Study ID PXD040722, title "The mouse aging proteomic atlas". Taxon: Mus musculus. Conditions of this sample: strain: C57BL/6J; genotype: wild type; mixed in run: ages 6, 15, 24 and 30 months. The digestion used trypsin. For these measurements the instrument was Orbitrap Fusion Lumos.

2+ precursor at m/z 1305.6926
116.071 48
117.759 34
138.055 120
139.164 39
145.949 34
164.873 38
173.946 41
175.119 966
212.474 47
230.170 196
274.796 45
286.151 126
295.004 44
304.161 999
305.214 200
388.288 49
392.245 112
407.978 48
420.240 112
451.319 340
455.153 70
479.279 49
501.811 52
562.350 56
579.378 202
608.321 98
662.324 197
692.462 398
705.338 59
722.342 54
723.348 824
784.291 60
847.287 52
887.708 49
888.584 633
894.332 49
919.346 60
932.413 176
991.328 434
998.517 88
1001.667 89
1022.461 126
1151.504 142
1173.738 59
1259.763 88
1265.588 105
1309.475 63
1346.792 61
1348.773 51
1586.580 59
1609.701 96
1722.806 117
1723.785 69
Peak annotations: 451.319: y1 +K(tmtpro), 579.378: y2 +Q, 692.462: y3 +L, 888.584: y5 +PV, 1001.667: y6 +I, 1259.763: y9 +SGN, 1346.792: y10 +S, 392.245: b1 +(tmtpro)-S, 479.279: b2 +S, 608.321: b3 +E, 723.348: b4 +D, 1022.461: b7 +PSD, 1151.504: b8 +E, 1609.701: b13, 1722.806: b14 +I, 562.350: y2-NH3, 705.338: b4-H2O, 305.214: tag ion
Ranked matches:
1. (tmtpro)-SSEDPSDEISSGNIPVLQK(tmtpro) - very high, 99%
Mods: a TMTpro tag on the N-terminus and a TMTpro tag on K19 | Theoretical neutral mass: 2609.3681 Da | Error: +1.0 ppm | Matched intensity: 44% | Taxon: Mus musculus | Order not shown by the fragments: P5-D7, S11-N13, P15-V16